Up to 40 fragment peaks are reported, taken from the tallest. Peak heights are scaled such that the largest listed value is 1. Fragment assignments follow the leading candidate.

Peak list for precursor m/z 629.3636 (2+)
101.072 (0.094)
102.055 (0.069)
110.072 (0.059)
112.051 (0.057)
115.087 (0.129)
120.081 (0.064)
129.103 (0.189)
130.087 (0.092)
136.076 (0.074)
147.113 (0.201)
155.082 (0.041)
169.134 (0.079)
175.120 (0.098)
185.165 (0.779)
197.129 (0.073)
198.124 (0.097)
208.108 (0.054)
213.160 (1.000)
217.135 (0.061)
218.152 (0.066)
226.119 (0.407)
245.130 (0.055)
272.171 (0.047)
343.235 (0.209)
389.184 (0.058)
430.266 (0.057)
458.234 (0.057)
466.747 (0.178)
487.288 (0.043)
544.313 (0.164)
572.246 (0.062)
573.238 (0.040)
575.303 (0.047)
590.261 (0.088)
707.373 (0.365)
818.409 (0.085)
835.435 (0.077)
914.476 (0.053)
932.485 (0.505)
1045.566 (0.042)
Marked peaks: 213.160 b2, 185.165 a2, 932.485 y9, 226.119 int(PQ), 707.373 y7, 343.235 y3, 147.113 y1, 129.103 y1-H2O, 466.747 y9^2, 544.313 y6, 198.124 int(PQ-CO), 101.072 Imm-Q, 130.087 y1-NH3, 590.261 int(PQYGGS), 818.409 y8-NH3, 169.134 int(PV-CO), 835.435 y8, 136.076 Imm-Y, 197.129 int(PV), 389.184 int(PQY), 430.266 y4, 458.234 y9-NH3^2, 914.476 y9-H2O, 487.288 y5, 1045.566 y10
Best match: VLIPQYGGSPVK
Probability correct: 99%
Cleavages seen: 9 of 11
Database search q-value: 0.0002

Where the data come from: Material from Neurospora crassa was analysed. Sample details: strain: FGSC 2489; genotype: wild type; medium: Vogel's salts, pre-grown on 2% sucrose; treatment: glucomannodextrins; dose: 2 mM; time: 2 minute; extract: IMAC phosphopeptide enrichment. Proteins were digested with trypsin. Acquisition instrument: Q Exactive.